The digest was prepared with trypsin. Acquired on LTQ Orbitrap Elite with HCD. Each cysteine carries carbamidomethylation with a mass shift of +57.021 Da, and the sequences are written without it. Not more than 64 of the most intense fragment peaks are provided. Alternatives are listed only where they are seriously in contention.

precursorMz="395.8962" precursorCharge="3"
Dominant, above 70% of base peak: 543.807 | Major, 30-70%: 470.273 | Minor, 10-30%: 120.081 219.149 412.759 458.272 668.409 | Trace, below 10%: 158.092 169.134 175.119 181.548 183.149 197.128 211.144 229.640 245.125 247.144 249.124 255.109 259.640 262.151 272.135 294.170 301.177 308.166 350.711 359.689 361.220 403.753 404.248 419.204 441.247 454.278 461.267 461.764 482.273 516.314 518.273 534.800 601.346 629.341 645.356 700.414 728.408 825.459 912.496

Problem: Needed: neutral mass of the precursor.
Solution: Take the m/z, subtract 1.00728, multiply what remains by 3, and you get 1184.667 Da.

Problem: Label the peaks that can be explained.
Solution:
| m/z | ion |
|---|---|
| 175.119 | y1 +R |
| 262.151 | y2 +S |
| 361.220 | y3 +V |
| 458.272 | y4 +P |
| 229.640 | y4²⁺ |
| 668.409 | y6 +PL |
| 412.759 | y7²⁺ +R |
| 470.273 | y8²⁺ +D |
| 543.807 | y9²⁺ +F |
| 247.144 | b2 +VF |
| 518.273 | b4 +DR |
| 259.640 | b4²⁺ |
| 308.166 | b5²⁺ +P |
| 728.408 | b6 +L |
| 825.459 | b7 +P |
| 158.092 | y1-NH3 |
| 245.125 | y2-NH3 |
| 441.247 | y4-NH3 |
| 403.753 | y7-H2O²⁺ |
| 404.248 | y7-NH3²⁺ |
| 461.267 | y8-H2O²⁺ |
| 461.764 | y8-NH3²⁺ |
| 534.800 | y9-H2O²⁺ |
| 219.149 | a2 |
| 700.414 | a6 |
| 169.134 | int PV-CO |
| 183.149 | int PL-CO |
| 197.128 | int PV |
| 211.144 | int PL |
| 272.135 | int DR |
| 419.204 | int FDR |
| 482.273 | int DRPL |
| 120.081 | imm(F) |

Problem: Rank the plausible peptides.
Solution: VFDRPLPVSR
Reliability: high, 99%

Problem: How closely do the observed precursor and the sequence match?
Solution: By calculation the m/z is 395.8961, which means an error of +0.2 ppm.